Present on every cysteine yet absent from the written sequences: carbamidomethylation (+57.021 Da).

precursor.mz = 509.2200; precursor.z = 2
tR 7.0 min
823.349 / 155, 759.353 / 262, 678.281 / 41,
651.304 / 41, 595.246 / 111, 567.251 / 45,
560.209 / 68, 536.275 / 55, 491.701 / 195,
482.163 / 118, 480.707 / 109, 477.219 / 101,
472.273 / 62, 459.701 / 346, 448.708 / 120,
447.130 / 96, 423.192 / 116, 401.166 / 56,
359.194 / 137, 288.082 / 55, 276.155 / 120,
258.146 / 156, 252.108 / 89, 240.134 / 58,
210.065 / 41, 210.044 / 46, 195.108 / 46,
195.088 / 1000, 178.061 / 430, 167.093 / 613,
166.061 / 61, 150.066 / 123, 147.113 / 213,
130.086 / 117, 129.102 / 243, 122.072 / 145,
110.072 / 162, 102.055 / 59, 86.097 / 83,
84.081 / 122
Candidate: GHGDDIM[+15.9949]EK, probability 99%
Modified residues: oxidation on M7
Mass error: +2.1 ppm
Intensity explained: 73%
Protein: Cytochrome c oxidase subunit 5A, mitochondrial (cox-5A, P55954)
Position in protein: 30-38
Order not fixed by the main ion series: none
Interpreted peaks: 147.11 -> y1 | 276.16 -> y2 | 423.19 -> y3 | 536.28 -> y4 | 651.30 -> y5 | 823.35 -> y7 | 480.71 -> y8++ | 195.09 -> b2 | 252.11 -> b3 | 482.16 -> b5 | 595.25 -> b6 | 129.10 -> y1-H2O | 130.09 -> y1-NH3 | 258.15 -> y2-H2O | 359.19 -> y3-CH4SO | 472.27 -> y4-CH4SO | 759.35 -> y7-CH4SO | 448.71 -> y8-CH4SO++ | 678.28 -> b7-CH4SO | 167.09 -> a2 | 567.25 -> a6 | 477.22 -> precursor-CH4SO++ | 288.08 -> internal GDD | 401.17 -> internal GDDI | 84.08 -> immonium K-NH3 | 86.10 -> immonium L/I | 102.06 -> immonium E | 110.07 -> immonium H

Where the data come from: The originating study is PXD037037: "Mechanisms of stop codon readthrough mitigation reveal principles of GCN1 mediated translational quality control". The study covers Caenorhabditis elegans and Homo sapiens. Proteins were proteolysed with trypsin. Precursors were fragmented using HCD; instrument: Q Exactive HF.